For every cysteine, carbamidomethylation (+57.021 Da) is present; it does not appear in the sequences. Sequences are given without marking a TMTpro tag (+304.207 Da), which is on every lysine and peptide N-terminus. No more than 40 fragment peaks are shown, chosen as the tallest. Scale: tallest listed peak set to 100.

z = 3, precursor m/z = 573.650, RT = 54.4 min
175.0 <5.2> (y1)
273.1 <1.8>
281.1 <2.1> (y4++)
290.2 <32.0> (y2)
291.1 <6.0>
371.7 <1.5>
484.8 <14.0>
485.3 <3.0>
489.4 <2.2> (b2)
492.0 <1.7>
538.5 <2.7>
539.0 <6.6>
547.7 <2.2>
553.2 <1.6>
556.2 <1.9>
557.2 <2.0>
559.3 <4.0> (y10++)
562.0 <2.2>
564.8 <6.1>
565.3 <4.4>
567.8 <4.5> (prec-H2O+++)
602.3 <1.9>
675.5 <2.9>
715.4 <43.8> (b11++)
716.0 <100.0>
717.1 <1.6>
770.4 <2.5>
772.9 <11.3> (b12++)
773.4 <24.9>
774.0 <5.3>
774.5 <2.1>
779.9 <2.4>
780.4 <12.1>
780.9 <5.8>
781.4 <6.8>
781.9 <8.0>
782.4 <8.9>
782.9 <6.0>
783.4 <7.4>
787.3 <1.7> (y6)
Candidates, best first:
  AILASATPERDDR | 0.99
Modifications: only the fixed ones | Chemical formula: C66[13C]7H124N20[15N]2O25 | Theoretical neutral mass: 1717.9284 Da | Share of listed intensity explained: 29% | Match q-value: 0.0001 | From protein: non-specific serine/threonine protein kinase (KY5_2389c, A0A291Q7F2) | Position in protein: 548-560 | Organism: Streptomyces formicae | Residues the ladder does not order: A1-I2, A4-T7, P8-E9, R10-D11

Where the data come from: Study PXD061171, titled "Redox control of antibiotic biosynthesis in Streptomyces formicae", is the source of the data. The origin of the sample is Streptomyces formicae. The sample: material: whole-cell biomass; medium: SFM agar; time: 5 days growth. The sample was digested using trypsin. MS2 spectra: CID, acquired on Orbitrap Eclipse. Fragment m/z values are accurate only to about 0.5.